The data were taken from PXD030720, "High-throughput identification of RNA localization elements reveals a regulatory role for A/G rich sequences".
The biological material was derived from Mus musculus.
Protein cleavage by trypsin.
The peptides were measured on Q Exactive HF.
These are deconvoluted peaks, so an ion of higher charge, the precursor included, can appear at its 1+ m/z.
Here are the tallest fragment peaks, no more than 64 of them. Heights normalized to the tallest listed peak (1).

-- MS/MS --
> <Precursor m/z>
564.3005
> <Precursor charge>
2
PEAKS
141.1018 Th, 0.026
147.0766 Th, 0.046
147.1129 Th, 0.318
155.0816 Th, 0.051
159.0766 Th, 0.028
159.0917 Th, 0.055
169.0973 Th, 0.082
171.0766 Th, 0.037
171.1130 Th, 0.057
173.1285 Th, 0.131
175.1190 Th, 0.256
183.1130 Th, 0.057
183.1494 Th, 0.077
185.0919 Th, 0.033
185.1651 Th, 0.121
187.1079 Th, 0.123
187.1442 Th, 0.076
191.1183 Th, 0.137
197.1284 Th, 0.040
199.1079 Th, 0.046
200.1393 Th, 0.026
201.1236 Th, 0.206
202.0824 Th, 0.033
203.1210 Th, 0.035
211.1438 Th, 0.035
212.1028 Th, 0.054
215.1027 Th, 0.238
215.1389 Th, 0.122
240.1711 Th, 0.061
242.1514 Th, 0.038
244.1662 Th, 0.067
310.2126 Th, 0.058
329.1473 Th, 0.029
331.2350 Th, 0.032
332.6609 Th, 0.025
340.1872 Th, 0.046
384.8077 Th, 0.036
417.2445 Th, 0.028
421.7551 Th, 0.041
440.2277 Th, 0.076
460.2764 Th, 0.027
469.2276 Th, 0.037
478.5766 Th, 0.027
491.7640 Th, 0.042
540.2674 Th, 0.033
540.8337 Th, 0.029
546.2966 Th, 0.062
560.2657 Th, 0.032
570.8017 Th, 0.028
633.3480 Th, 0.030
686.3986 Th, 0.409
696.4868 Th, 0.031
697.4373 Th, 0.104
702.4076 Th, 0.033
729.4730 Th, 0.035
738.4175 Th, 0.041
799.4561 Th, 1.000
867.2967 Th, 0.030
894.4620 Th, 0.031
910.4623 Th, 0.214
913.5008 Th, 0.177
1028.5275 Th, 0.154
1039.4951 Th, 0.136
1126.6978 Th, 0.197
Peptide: VDNPLEEAIK
Chance of being right: 0.99
Formula: C49H82N12O18
Theoretical neutral mass: 1126.5870 Da
Error: -0.5 ppm
Backbone bonds with an ion: 7 of 9
Protein: N-alpha-acetyltransferase 16, NatA auxiliary subunit (Naa16, Q9DBB4)
Residues: 650-659
Order taken from the database: L5-E6, A8-I9
Ion assignments: 147.1129 [y1]; 331.2350 [y3]; 460.2764 [y4]; 702.4076 [y6]; 799.4561 [y7]; 913.5008 [y8]; 1028.5275 [y9]; 215.1027 [b2]; 329.1473 [b3]; 187.1079 [a2]; 340.1872 [int(PLE)]; 469.2276 [int(PLEE)]; 540.2674 [int(PLEEA)]